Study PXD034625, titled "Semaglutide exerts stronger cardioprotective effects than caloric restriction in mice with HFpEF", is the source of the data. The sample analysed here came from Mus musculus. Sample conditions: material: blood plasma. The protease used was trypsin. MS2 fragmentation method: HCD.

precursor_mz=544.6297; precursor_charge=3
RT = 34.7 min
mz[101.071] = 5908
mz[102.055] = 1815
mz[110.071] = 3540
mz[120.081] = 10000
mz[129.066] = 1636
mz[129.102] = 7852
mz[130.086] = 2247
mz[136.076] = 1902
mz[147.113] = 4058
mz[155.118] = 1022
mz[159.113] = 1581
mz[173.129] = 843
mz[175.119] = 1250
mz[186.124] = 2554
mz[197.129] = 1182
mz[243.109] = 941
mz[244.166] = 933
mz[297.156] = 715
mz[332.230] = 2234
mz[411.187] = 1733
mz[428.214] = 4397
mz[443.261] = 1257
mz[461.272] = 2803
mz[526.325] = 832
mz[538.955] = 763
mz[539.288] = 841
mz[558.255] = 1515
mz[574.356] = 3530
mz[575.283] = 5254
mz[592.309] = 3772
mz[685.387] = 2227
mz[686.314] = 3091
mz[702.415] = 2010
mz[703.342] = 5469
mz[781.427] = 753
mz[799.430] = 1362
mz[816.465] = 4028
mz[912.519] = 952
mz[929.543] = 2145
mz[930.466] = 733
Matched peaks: 101.071 immonium Q; 102.055 immonium E; 120.081 immonium F; 129.102 y1-H2O; 130.086 y1-NH3; 147.113 y1; 155.118 b1; 186.124 int(GK); 243.109 int(NQ); 332.230 y3; 411.187 b4-NH3; 428.214 b4; 443.261 y4-H2O; 461.272 y4; 538.955 parent-NH3(3+); 539.288 parent-NH3(3+) 13C; 558.255 b5-NH3; 574.356 y5; 575.283 b5; 685.387 y6-NH3; 686.314 b6-NH3; 702.415 y6; 703.342 b6; 799.430 y7-NH3; 816.465 y7; 912.519 y8-NH3; 929.543 y8; 930.466 b8
Leading candidate: [+26.0157]-KGTDFQLNQLEGKK [probable, 90%]
Modified residues: an acetaldehyde adduct on the N-terminus
Backbone bonds with an ion: 10 of 13
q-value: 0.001
Precursor neutral mass: 1630.867 Da